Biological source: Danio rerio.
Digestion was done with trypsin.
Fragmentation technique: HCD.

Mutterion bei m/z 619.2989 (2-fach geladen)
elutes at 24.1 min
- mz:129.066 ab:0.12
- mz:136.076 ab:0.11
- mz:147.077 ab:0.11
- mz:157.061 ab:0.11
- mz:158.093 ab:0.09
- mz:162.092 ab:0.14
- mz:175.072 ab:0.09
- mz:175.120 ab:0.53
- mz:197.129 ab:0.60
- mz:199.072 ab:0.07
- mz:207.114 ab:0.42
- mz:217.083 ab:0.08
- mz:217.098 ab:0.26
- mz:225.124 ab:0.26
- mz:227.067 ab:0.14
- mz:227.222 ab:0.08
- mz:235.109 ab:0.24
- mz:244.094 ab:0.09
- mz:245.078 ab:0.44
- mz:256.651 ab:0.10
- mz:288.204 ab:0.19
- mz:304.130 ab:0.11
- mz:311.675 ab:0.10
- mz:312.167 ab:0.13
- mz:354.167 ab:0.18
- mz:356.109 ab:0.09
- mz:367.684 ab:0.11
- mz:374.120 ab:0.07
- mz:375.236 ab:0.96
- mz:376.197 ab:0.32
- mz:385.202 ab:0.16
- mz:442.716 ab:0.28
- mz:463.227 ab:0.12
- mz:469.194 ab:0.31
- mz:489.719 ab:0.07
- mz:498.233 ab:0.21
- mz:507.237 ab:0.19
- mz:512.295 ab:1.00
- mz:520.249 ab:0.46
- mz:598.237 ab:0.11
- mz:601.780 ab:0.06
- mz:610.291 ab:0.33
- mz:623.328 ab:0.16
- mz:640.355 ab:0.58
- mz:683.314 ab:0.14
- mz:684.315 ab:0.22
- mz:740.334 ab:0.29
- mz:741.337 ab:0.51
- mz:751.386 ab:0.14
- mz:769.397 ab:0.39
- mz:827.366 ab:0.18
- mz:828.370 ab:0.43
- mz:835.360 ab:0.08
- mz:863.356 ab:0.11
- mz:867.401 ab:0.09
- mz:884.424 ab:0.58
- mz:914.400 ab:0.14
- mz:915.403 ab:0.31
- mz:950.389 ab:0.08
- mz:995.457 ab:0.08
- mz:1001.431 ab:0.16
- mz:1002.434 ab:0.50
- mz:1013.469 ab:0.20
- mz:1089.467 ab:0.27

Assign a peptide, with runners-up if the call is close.
[Gln->pyro-Glu]-QLEDEQHSLR - 90%

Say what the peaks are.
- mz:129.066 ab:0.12 [?]
- mz:136.076 ab:0.11 [?]
- mz:147.077 ab:0.11 [?]
- mz:157.061 ab:0.11 [?]
- mz:158.093 ab:0.09 [y1-NH3+]
- mz:162.092 ab:0.14 [?]
- mz:175.072 ab:0.09 [?]
- mz:175.120 ab:0.53 [y1+]
- mz:197.129 ab:0.60 [a2+]
- mz:199.072 ab:0.07 [?]
- mz:207.114 ab:0.42 [b2-H2O+]
- mz:217.083 ab:0.08 [internal ED-CO]
- mz:217.098 ab:0.26 [?]
- mz:225.124 ab:0.26 [b2+]
- mz:227.067 ab:0.14 [internal ED-H2O]
- mz:227.222 ab:0.08 [?]
- mz:235.109 ab:0.24 [?]
- mz:244.094 ab:0.09 [?]
- mz:245.078 ab:0.44 [internal ED]
- mz:256.651 ab:0.10 [?]
- mz:288.204 ab:0.19 [y2+]
- mz:304.130 ab:0.11 [?]
- mz:311.675 ab:0.10 [y5-H2O++]
- mz:312.167 ab:0.13 [y5-NH3++]
- mz:354.167 ab:0.18 [b3+]
- mz:356.109 ab:0.09 [internal EDE-H2O]
- mz:367.684 ab:0.11 [?]
- mz:374.120 ab:0.07 [internal EDE]
- mz:375.236 ab:0.96 [y3+]
- mz:376.197 ab:0.32 [y6-H2O++]
- mz:385.202 ab:0.16 [y6++]
- mz:442.716 ab:0.28 [y7++]
- mz:463.227 ab:0.12 [?]
- mz:469.194 ab:0.31 [b4+]
- mz:489.719 ab:0.07 [?]
- mz:498.233 ab:0.21 [y8-H2O++]
- mz:507.237 ab:0.19 [y8++]
- mz:512.295 ab:1.00 [y4+]
- mz:520.249 ab:0.46 [?]
- mz:598.237 ab:0.11 [b5+]
- mz:601.780 ab:0.06 [?]
- mz:610.291 ab:0.33 [p-H2O++]
- mz:623.328 ab:0.16 [y5-NH3+]
- mz:640.355 ab:0.58 [y5+]
- mz:683.314 ab:0.14 [?]
- mz:684.315 ab:0.22 [?]
- mz:740.334 ab:0.29 [?]
- mz:741.337 ab:0.51 [?]
- mz:751.386 ab:0.14 [y6-H2O+]
- mz:769.397 ab:0.39 [y6+]
- mz:827.366 ab:0.18 [?]
- mz:828.370 ab:0.43 [?]
- mz:835.360 ab:0.08 [a7+]
- mz:863.356 ab:0.11 [b7+]
- mz:867.401 ab:0.09 [y7-NH3+]
- mz:884.424 ab:0.58 [y7+]
- mz:914.400 ab:0.14 [?]
- mz:915.403 ab:0.31 [?]
- mz:950.389 ab:0.08 [b8+]
- mz:995.457 ab:0.08 [y8-H2O+]
- mz:1001.431 ab:0.16 [?]
- mz:1002.434 ab:0.50 [?]
- mz:1013.469 ab:0.20 [y8+]
- mz:1089.467 ab:0.27 [?]
Probably co-isolated: FSSSSGYGGGSSR, 2+, precursor 618.27. Ions: b2+ at 235.109 | y5+ at 463.227 | y6+ at 520.249 | y7+ at 683.314 | y8+ at 740.334 | y9+ at 827.366 | y10+ at 914.400 | y11+ at 1001.431